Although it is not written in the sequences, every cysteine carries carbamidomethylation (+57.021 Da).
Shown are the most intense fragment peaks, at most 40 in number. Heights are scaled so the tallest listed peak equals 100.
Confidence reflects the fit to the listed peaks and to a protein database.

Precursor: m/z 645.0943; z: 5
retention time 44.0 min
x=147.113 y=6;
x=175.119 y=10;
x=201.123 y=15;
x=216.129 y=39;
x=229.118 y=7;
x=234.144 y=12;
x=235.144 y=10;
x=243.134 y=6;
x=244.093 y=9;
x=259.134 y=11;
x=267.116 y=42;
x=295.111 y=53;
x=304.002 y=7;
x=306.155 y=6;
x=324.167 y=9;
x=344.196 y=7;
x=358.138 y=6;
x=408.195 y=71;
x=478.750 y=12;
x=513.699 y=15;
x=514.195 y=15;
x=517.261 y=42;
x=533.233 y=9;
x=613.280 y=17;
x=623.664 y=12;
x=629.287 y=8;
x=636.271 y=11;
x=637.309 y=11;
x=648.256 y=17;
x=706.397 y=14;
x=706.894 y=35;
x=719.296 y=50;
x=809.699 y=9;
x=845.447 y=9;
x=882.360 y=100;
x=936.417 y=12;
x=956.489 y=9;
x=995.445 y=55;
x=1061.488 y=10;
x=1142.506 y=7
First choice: VSHITFAHEVGHNFGSPHDSGTECTPGESK (tentative, 60%)
Neutral mass: 3220.435 Da
Ion assignments: 147.113 y1; 234.144 y2; 259.134 y5++; 306.155 b3-H2O; 324.167 b3; 517.261 y5; 533.233 y10++; 636.271 y18+++
Likely interfering peptide: M(ox)FLYADNEDR/2 at m/z 645.28, with 175.119 y1; 295.111 b2; 408.195 b3; 648.256 y5; 719.296 y6; 882.360 y7; 995.445 y8; 1142.506 y9

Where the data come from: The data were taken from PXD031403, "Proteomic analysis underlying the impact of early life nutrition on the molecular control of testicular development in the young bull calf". The sample was obtained from Bos taurus. Sample conditions: material: testes parenchyma. Proteolysis: trypsin. Mass spectrometer Q Exactive, fragmentation HCD.